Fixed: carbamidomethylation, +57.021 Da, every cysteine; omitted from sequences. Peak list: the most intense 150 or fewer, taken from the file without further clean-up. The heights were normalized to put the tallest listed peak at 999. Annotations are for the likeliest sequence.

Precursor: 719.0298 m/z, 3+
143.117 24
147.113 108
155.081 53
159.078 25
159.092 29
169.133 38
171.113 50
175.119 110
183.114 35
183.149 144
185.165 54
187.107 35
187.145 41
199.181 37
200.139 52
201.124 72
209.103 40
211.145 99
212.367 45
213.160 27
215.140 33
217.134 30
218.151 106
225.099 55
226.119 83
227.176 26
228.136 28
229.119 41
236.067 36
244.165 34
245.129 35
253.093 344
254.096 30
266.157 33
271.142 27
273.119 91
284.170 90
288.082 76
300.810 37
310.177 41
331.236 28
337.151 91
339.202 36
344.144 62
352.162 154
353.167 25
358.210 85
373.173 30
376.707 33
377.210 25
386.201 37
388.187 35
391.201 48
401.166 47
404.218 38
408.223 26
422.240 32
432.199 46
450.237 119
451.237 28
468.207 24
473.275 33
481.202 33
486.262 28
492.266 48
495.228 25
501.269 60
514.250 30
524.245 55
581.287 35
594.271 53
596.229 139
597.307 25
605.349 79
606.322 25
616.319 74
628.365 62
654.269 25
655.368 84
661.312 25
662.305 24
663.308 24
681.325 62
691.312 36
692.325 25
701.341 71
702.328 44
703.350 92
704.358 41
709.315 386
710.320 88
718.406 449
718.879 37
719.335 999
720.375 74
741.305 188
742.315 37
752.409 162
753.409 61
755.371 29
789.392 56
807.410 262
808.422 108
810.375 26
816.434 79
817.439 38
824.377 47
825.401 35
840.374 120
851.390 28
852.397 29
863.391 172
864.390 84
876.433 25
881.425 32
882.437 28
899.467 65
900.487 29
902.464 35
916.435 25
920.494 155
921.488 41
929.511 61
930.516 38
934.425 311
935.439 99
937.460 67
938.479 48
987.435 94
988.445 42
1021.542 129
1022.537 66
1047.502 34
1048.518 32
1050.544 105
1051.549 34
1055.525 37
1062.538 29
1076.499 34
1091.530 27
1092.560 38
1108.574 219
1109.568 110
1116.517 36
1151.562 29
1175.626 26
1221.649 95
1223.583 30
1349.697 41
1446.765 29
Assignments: 147.11 [y1] | 284.17 [y2] | 492.27 [y4] | 605.35 [y5] | 807.41 [y7] | 920.49 [y8] | 1021.54 [y9] | 1108.57 [y10] | 1221.65 [y11] | 1349.70 [y13] | 1446.77 [y14] | 902.46 [y17^2] | 253.09 [b2] | 352.16 [b3] | 481.20 [b4] | 596.23 [b5] | 709.32 [b6] | 863.39 [b8] | 432.20 [b8^2] | 934.43 [b9] | 1047.50 [b10] | 703.35 [y6-NH3] | 789.39 [y7-H2O] | 691.31 [b6-H2O] | 1116.52 [b11-H2O] | 225.10 [a2] | 155.08 [internal-PG] | 183.11 [internal-LS-H2O] | 183.15 [internal-LP-CO] | 187.15 [internal-TL-CO] | 201.12 [internal-LS] | 209.10 [internal-HA] | 211.15 [internal-LP] | 215.14 [internal-TL] | 226.12 [internal-PGA] | 229.12 [internal-VE] | 339.20 [internal-LPGA] | 344.14 [internal-VED] | 254.10 [b2 M+1] | 353.17 [b3 M+1] | 704.36 [y6-NH3 M+1] | 710.32 [b6 M+1] | 864.39 [b8 M+1] | 1022.54 [y9 M+1] | 1109.57 [y10 M+1]
Best candidate: DHVEDLPGALSTLSDLHAHK 99%
PTMs: none | Elemental formula: C93H147N27O32 | Monoisotopic mass: 2154.0705 Da | Precursor error: -1.4 ppm | Intensity explained: 41% | Backbone bonds with an ion: 16 of 19 | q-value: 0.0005 | Specificity: one end was not made by the enzyme

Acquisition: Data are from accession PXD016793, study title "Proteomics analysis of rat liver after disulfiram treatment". Species: Rattus norvegicus. Sample conditions: strain: Sprague-Dawley; material: liver; treatment: disulfiram; dose: 100 mg/kg body weight; medium: standard diet; time: 12 weeks. The digest was prepared with trypsin. Spectra were acquired by HCD fragmentation; the instrument was Q Exactive.